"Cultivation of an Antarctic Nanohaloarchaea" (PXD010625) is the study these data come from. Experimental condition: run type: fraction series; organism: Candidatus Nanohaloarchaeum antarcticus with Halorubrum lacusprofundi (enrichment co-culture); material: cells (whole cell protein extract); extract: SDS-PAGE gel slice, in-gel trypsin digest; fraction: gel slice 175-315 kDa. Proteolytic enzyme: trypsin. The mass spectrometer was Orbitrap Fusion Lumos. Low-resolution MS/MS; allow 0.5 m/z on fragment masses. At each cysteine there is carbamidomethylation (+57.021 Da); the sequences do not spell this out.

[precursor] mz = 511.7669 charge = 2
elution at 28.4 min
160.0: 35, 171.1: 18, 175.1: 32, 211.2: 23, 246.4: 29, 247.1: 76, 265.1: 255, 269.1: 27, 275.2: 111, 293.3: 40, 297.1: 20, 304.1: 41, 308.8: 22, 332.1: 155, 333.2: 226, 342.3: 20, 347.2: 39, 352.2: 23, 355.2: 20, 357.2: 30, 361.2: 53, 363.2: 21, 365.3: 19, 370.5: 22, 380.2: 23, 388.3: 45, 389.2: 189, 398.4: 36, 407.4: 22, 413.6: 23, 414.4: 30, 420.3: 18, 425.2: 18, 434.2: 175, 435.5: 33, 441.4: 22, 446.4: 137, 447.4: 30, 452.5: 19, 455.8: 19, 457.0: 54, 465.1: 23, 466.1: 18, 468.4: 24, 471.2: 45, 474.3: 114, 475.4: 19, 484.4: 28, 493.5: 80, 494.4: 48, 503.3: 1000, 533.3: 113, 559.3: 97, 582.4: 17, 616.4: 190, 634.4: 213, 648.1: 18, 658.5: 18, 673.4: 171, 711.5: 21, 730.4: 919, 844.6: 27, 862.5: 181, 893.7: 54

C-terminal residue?
Arginine, written R.

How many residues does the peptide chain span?
10 residues in total.

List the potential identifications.
EYGGLGLSAR (high, 99%)

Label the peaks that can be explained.
y1 175.1 | a2 265.1 | b2-H2O 275.2 | y6^2 308.8 | b3-H2O 332.1 | y3 333.2 | b4-H2O 389.2 | y4 446.4 | y5 503.3 | b6-H2O 559.3 | y6 616.4 | y7 673.4 | y8 730.4

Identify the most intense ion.
The ion observed at m/z 503.3 is y5. It represents the last 5 residues (GLSAR), charge 1+.

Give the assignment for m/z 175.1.
The ion y1 accounts for m/z 175.1: the last residue (R), charge 1+.